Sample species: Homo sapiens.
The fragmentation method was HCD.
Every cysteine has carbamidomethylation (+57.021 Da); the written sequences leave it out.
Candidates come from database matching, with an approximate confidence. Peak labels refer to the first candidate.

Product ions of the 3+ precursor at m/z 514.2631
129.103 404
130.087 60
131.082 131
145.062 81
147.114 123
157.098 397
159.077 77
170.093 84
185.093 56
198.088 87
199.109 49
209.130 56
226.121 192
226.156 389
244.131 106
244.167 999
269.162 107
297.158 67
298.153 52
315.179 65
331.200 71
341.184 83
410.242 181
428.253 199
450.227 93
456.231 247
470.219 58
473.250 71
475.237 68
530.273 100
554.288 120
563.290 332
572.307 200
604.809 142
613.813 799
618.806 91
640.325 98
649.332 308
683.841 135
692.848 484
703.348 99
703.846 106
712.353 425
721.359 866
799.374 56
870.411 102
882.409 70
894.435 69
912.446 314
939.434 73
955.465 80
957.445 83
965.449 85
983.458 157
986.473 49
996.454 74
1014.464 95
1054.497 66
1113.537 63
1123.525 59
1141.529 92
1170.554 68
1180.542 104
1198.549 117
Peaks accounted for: 147.114 (y1 +K); 244.167 (y2 +P); 331.200 (y3 +S); 428.253 (y4 +P); 572.307 (y6 +GS); 912.446 (y10); 563.290 (y12^2 +GR); 613.813 (y13^2 +T); 649.332 (y14^2 +A); 692.848 (y15^2 +S); 721.359 (y16^2 +G); 157.098 (b2 +VG); 244.131 (b3 +S); 1113.537 (b13); 130.087 (y1-17); 226.156 (y2-18); 410.242 (y4-18); 894.435 (y10-18); 604.809 (y13-18^2); 640.325 (y14-18^2); 683.841 (y15-18^2); 712.353 (y16-18^2); 226.121 (b3-18); 297.158 (b4-18); 129.103 (a2); 131.082 (internal SA-28); 145.062 (internal GS); 159.077 (internal SA); 185.093 (internal SP); 315.179 (internal TGR)
Leading candidate: VGSATGRPGGEGSPSPK
ID confidence: 0.99
Could also be: none
Modifications: none | Calculated mass: 1539.7641 Da | Intensity explained: 72% | Cleavages seen: 11 of 16 | Neutral mass: 1539.767 Da | Residues whose order the peaks leave open: G6-R7, P8-E11, G12-S13